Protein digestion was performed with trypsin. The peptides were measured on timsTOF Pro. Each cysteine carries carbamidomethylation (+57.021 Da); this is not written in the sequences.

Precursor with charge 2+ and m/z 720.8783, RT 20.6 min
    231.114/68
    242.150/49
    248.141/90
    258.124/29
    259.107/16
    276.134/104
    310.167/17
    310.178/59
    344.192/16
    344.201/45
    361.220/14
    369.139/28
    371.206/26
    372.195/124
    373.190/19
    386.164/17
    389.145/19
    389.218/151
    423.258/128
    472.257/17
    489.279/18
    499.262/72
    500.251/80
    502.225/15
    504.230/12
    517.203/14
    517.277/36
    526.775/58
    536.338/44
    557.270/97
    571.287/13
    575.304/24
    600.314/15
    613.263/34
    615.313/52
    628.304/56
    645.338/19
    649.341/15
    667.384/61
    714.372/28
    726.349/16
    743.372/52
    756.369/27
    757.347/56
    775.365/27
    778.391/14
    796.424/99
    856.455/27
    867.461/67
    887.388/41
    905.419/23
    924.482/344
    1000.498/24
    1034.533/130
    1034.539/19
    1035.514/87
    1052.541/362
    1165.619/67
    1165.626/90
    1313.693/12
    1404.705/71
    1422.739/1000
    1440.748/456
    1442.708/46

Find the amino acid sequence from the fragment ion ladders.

The neutral mass of the precursor (m/z 720.8783, 2+) is 1439.742 Da.

Reading the y ions from the C-terminus, with water plus a proton (19.018) as the start:
y2 310.178: +291.160 = a gap that fits K + Y (order open)
y3 423.258: +113.080 = L/I
y4 536.338: +113.080 = L/I
y5 667.384: +131.046 = M
y6 796.424: +129.040 = E
y7 867.461: +71.037 = A
y8 924.482: +57.021 = G
y9 1052.541: +128.059 = Q
y10 1165.626: +113.085 = L/I
Delta (MH+ - last y): 275.12 = a gap that fits F + Q, or K + M(+15.99) (order open)

b series read N-terminus first; origin at a proton (1.007):
b2 276.134: +275.127 = a gap that fits F + Q, or K + M(+15.99) (order open)
b3 389.218: +113.084 = L/I
b4 517.277: +128.059 = Q
b? 645.338: +128.061 = a gap that fits Q, or A + G (order open)
b? 905.419: +260.081 = a gap that fits E + M (order open)

These singly charged ions give only part of the sequence: [gap 275.127]LQGAEMLL[gap 291.160]. I and L are not distinguished.

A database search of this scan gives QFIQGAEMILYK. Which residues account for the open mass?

Gap 275.127 -> QF (275.127)
Gap 291.160 -> YK (291.158)
Its calculated mass is 1439.748 Da, and the precursor gives 1439.742.

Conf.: confident, 99%
Ion assignments: 242.150 (internal-IQ), 248.141 (a2), 258.124 (b2-H2O), 259.107 (b2-NH3), 276.134 (b2), 310.178 (y2), 361.220 (a3), 371.206 (b3-H2O), 372.195 (b3-NH3), 386.164 (internal-QGAE), 389.145 (internal-GAEM), 389.218 (b3), 423.258 (y3), 489.279 (a4), 499.262 (b4-H2O), 500.251 (b4-NH3), 517.277 (b4), 526.775 (y9++), 536.338 (y4), 557.270 (b5-NH3), 628.304 (b6-NH3), 645.338 (b6), 667.384 (y5), 756.369 (b7-H2O), 757.347 (b7-NH3), 796.424 (y6), 867.461 (y7), 905.419 (b8), 924.482 (y8), 1000.498 (b9-H2O), 1034.533 (y9-H2O), 1035.514 (y9-NH3), 1052.541 (y9), 1165.626 (y10), 1440.748 (precursor)